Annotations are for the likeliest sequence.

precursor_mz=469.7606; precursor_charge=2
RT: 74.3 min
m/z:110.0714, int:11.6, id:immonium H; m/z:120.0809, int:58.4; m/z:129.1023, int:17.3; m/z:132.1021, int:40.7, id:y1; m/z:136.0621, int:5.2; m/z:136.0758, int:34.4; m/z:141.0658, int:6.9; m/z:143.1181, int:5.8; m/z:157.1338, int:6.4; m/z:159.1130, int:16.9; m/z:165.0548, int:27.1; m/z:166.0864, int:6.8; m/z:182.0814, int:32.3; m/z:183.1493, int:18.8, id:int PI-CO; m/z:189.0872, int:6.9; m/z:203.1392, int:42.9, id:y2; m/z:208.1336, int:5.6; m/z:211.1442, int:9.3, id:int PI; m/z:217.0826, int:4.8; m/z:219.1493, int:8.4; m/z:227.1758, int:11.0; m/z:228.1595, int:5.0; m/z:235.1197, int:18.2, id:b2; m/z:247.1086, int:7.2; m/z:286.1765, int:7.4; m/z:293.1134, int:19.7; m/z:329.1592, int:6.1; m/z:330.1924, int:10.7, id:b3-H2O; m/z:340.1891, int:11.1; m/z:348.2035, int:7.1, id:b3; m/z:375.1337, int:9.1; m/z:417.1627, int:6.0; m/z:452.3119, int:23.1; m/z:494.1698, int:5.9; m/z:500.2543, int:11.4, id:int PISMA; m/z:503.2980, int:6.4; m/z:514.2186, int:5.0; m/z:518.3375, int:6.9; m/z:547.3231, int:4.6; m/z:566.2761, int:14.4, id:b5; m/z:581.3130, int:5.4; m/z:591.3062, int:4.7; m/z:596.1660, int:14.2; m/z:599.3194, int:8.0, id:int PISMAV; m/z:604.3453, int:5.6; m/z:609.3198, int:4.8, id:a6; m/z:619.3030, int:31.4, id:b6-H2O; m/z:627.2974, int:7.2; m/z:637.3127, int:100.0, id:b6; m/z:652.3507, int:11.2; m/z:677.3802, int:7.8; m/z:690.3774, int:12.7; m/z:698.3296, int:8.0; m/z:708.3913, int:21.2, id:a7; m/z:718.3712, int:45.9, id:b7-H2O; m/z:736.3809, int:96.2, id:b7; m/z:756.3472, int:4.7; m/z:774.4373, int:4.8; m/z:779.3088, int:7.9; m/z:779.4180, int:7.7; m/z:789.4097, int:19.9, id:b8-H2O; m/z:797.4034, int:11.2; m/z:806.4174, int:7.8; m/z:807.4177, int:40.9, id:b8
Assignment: HPISMAVAL (confident)
Modifications: none
Formula: C42H71N11O11S
Calculated monoisotopic mass: 937.5055 Da
Mass error: +1.2 ppm
Intensity explained: 53%
Backbone bonds with an ion: 6 of 8
Protein's organism: Homo sapiens
Precursor neutral mass: 937.507 Da
Order taken from the database: H1-P2, S4-M5

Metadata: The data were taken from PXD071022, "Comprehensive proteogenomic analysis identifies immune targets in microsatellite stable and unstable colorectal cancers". Species of origin: Homo sapiens. The sample: material: primary tumor tissue (large intestine); clinical group: colorectal adenocarcinoma; extract: HLA class I peptides (W6/32 immunoprecipitation). Measurement was carried out with no protease digestion. Recorded on Orbitrap Ascend.